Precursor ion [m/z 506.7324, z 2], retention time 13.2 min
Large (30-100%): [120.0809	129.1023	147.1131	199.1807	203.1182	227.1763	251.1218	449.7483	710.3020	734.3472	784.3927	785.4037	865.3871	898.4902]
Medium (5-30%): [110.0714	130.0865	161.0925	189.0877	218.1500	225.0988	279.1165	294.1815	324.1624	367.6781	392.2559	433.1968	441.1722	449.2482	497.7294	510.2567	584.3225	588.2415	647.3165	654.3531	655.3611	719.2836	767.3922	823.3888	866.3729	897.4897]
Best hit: FMSHSEFK, probability 0.99
Chemical formula: C46H65N11O13S; Monoisotopic mass: 1011.4484 Da; Precursor error: +1.8 ppm; Intensity explained: 49%; Bonds covered: 6 of 7; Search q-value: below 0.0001; Taxon: Mus musculus; Observed mass: 1011.450 Da; Order not shown by the fragments: S5-E6
Fragment ions: 110.07 [imm. H]; 120.08 [imm. F]; 129.10 [y1-H2O]; 130.09 [y1-NH3]; 147.11 [y1]; 225.10 [int. SH]; 251.12 [a2]; 279.12 [b2]; 294.18 [y2]; 324.16 [y5^2+]; 367.68 [y6^2+]; 433.20 [y7^2+]; 441.17 [int. SHSE]; 497.73 [prec-H2O^2+]; 510.26 [y4]; 647.32 [y5]; 719.28 [b6]; 734.35 [y6]; 865.39 [y7]

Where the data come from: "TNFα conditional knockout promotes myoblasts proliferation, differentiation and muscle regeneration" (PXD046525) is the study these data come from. Sample organism: Mus musculus. Recorded for this sample: material: primary myoblasts; genotype: floxed control (Tnf flox); time: 2 days differentiation; extract: nuclear protein fraction. Protein digestion was performed with trypsin. Data were collected with HCD fragmentation on Orbitrap Exploris 480.